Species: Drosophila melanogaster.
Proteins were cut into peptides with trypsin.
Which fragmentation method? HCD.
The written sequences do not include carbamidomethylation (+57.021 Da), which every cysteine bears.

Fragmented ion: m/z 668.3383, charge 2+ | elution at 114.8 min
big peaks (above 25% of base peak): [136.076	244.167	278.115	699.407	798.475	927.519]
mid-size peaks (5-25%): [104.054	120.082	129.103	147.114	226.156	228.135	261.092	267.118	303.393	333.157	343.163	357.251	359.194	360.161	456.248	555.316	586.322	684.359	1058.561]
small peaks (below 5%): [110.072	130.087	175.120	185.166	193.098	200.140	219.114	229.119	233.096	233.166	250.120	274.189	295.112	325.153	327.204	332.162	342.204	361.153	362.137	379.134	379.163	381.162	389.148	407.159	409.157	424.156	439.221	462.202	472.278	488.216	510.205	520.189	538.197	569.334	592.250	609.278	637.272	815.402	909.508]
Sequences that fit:
* GGYMEVLNLDPK (99%)
Mods: none
Monoisotopic mass: 1334.6540 Da
Precursor mass error: +6.0 ppm
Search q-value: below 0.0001
Neutral mass: 1334.662 Da
Order not fixed by the main ion series: G1-Y3
Ions assigned:
104.054,immonium M
129.103,y1-H2O+
130.087,y1-NH3+
136.076,immonium Y
147.114,y1+
200.140,int. LN-CO
226.156,y2-H2O+
228.135,int. LN
229.119,int. EV
233.096,int. ME-CO
244.167,y2+
250.120,a3+
261.092,int. ME
267.118,int. YM-CO
278.115,b3+
295.112,int. YM
327.204,int. VLN
342.204,int. EVL
343.163,int. NLD
359.194,y3+
360.161,int. MEV
381.162,a4+
409.157,b4+
424.156,int. YME
456.248,int. EVLN
472.278,y4+
510.205,a5+
520.189,b5-H2O+
538.197,b5+
586.322,y5+
609.278,a6+
637.272,b6+
699.407,y6+
798.475,y7+
909.508,y8-H2O+
927.519,y8+
1058.561,y9+